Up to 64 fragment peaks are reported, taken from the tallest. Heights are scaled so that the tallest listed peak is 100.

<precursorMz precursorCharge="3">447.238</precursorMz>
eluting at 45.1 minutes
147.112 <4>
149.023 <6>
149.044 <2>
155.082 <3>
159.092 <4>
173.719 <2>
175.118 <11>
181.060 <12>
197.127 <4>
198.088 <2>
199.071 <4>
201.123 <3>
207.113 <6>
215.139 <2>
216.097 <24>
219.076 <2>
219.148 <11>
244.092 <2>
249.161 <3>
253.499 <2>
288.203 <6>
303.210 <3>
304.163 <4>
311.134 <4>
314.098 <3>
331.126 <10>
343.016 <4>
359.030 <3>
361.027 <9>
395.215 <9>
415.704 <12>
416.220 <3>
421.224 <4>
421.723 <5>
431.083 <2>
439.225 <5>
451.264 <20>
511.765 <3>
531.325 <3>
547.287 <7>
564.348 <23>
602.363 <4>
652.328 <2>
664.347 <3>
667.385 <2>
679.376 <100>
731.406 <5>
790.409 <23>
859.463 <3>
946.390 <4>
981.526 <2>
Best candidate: FVAYQEAVEKR
Certainty: 90%
Not ruled out: n/a
Formula: C61H94N16O18; Calculated mass: 1338.6932 Da; Bonds covered: 8 of 10; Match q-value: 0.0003; Order not shown by the fragments: F1-V2, V8-E9
Identified fragments: 175.118 y1 | 219.148 a2 | 303.210 y2 | 421.224 y7-H2O++ | 421.723 y7-NH3++ | 511.765 y8++ | 531.325 y4 | 547.287 y9++ | 602.363 y5 | 731.406 y6 | 859.463 y7

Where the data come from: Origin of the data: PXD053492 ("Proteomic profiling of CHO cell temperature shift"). Sample species: Cricetulus griseus. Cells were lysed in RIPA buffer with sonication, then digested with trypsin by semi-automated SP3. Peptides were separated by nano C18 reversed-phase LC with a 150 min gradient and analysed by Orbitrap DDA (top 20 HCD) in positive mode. Recorded for this sample: strain: CHO-K1 (monoclonal antibody producing); material: cells; medium: SFM-II; treatment: 37 °C (no shift). The digest was prepared with trypsin. Spectra were recorded on Orbitrap Eclipse using HCD fragmentation.